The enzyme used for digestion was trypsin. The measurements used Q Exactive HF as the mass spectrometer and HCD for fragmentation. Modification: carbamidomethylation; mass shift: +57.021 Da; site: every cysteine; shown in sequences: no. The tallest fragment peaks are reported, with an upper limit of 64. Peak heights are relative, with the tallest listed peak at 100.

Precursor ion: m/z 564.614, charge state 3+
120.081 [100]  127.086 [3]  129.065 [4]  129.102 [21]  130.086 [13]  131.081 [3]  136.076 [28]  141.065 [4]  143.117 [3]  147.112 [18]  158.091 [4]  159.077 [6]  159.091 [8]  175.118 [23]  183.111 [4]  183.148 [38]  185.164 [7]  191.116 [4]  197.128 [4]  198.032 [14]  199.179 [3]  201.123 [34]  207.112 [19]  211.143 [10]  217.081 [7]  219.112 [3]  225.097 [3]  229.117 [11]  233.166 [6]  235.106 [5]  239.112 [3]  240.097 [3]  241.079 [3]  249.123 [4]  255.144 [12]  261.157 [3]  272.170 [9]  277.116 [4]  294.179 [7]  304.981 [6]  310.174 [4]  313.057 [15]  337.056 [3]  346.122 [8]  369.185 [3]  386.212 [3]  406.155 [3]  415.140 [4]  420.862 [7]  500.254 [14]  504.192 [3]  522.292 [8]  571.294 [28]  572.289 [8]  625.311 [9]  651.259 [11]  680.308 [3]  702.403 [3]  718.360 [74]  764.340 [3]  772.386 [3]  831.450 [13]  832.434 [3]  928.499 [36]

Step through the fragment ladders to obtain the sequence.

Precursor: m/z 564.614; charge: 3+; neutral mass: 1690.820 Da.

y ladder, starting at 19.018 for water plus a proton, read from the C-terminus:
y1 175.118: +156.100 = R
y2 272.170: +97.052 = P
y3 386.212: +114.042 = N
y4 500.254: +114.042 = N
y5 571.294: +71.040 = A
y6 718.360: +147.066 = F
y7 831.450: +113.090 = L/I
y8 928.499: +97.049 = P
What remains between the final y ion and the whole peptide (MH+)? 763.33 = a stretch of undetermined residues

b series, N-terminal residue first, counted from a proton (1.007):
b2 159.077: +158.070 = a gap (could be A + S, or G + T, in either order)
b(n) 504.192: +345.115 = a stretch of undetermined residues
b(n) 651.259: +147.067 = F
b(n) 764.340: +113.081 = L/I

Partial sequence: [158.070 Da][345.115 Da]FLPLFANNPR. Any L could be I.

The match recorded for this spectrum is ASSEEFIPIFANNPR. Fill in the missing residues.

AS accounts for the 158.070 gap (calc. 158.069).
SEE accounts for the 345.115 gap (calc. 345.117).
Whole peptide: calculated 1690.831 Da, measured 1690.820.

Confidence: very high
Interpreted peaks: 175.12: y1, 272.17: y2, 386.21: y3, 500.25: y4, 571.29: y5, 718.36: y6, 831.45: y7, 928.50: y8, 159.08: b2, 504.19: b5, 651.26: b6, 764.34: b7, 158.09: y1-NH3, 255.14: y2-NH3, 369.19: y3-NH3, 141.07: b2-H2O, 131.08: a2, 183.15: int(IP-CO), 191.12: int(FA-CO), 211.14: int(IP), 217.08: int(SE), 219.11: int(FA), 233.17: int(FI-CO), 249.12: int(EF-CO), 261.16: int(FI), 277.12: int(EF), 346.12: int(SEE), 120.08: imm. F